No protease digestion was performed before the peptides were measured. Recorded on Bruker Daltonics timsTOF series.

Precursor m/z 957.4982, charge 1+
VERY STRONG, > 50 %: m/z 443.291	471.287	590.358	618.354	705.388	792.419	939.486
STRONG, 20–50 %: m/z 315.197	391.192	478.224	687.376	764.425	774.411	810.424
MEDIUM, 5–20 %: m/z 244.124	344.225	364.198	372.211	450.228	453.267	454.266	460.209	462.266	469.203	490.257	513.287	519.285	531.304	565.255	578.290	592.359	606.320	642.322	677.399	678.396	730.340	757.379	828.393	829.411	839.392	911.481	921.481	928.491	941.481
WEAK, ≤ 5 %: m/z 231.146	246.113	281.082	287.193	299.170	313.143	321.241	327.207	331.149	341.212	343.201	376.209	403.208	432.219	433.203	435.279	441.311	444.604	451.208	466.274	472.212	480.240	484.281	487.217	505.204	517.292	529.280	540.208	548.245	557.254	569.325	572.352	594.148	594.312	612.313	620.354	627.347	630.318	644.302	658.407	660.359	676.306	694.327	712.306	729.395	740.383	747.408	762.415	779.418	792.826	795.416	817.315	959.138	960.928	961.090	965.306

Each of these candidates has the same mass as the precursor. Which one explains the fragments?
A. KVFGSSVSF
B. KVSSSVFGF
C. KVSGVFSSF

C; KVSGVFSSF.

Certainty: 99%
Fragment matches: 618.354 (b6), 705.388 (b7), 471.287 (b5), 939.486 (precursor-H2O), 792.419 (b8), 590.358 (a6), 443.291 (a5), 764.425 (a8), 687.376 (b7-H2O), 315.197 (b3), 391.192 (int(SGVF)), 774.411 (b8-H2O), 730.340 (y7), 469.203 (y4-H2O), 454.266 (b5-NH3), 344.225 (a4), 677.399 (a7), 829.411 (y8), 453.267 (b5-H2O), 372.211 (b4), 244.124 (int(VSG)), 487.217 (y4), 343.201 (int(VSGV)), 712.306 (y7-H2O)